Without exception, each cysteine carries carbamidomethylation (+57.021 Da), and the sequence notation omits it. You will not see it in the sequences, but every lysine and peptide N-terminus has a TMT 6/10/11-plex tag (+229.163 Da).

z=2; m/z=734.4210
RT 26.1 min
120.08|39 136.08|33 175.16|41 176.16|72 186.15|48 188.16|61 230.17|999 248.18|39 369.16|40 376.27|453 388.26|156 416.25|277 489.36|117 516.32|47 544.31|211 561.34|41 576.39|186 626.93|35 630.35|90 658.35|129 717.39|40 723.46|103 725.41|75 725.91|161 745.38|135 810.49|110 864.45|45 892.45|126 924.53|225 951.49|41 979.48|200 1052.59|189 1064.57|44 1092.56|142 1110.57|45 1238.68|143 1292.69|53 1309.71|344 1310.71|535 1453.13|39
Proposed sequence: WQNSFSIK
Chance of being right: 0.99
Chemical formula: C63[13C]8H108N14[15N]2O17; Explained intensity: 72%; Protein: Ubiquitin-conjugating enzyme E2 variant 1 (UBE2V1, Q90879); Location: 109-116; Observed mass: 1466.827 Da
Peak assignments: 230.17 [intact tag], 376.27 [y1], 416.25 [b1], 924.53 [y6], 544.31 [b2], 979.48 [b6], 1052.59 [y7], 576.39 [y3], 725.91 [prec-17^2], 388.26 [a1], 1092.56 [b7], 745.38 [b4], 658.35 [b3], 892.45 [b5], 489.36 [y2], 810.49 [y5], 723.46 [y4], 630.35 [a3], 725.41 [prec-18^2], 516.32 [a2], 864.45 [a5], 1064.57 [a7], 120.08 [immonium F]

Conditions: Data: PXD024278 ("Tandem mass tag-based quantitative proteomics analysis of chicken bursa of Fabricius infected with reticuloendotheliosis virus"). Organism of origin: Gallus gallus. Conditions of this sample: strain: specific-pathogen-free chicken; material: bursa of Fabricius; fraction: 5. Digestion was done with trypsin. MS instrument: Q Exactive Plus | fragmentation: HCD.